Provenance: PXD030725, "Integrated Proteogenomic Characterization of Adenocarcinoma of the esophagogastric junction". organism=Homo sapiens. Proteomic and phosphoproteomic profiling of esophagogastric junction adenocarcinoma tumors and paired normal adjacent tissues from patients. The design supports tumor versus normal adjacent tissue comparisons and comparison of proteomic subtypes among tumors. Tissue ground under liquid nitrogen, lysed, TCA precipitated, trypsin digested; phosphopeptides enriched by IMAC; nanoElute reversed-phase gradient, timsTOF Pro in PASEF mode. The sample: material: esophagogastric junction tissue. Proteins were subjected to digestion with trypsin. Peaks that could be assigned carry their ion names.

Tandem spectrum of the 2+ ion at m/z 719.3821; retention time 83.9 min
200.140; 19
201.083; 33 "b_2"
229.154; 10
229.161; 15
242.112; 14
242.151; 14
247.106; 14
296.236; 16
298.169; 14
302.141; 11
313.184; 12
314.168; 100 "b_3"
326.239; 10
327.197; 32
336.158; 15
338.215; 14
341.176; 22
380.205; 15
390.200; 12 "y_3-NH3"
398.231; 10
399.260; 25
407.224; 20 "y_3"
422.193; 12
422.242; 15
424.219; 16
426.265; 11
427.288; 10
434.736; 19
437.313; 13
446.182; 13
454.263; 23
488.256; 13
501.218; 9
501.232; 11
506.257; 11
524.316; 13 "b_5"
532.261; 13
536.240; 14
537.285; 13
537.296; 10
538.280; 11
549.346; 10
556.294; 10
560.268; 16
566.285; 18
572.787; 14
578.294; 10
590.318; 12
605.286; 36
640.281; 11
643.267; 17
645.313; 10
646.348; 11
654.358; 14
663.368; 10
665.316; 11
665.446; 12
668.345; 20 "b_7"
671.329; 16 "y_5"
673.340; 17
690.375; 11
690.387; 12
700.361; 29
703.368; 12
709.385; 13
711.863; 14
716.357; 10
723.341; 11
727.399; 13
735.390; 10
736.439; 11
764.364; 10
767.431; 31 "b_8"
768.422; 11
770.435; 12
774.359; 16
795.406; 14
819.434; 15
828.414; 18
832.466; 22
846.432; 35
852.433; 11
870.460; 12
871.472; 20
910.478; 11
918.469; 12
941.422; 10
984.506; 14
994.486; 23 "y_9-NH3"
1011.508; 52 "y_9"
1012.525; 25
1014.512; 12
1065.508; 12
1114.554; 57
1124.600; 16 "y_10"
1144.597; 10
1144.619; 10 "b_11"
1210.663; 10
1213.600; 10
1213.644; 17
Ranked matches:
1. AELLPSGVTYLQF [0.99]
Calculated monoisotopic mass: 1436.7551 Da; Bond coverage: 8 of 12; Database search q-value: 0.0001; From protein: Dual oxidase 2 (DUOX2, Q9NRD8); Neutral mass: 1436.750 Da; Peptide ends: one end was not made by the enzyme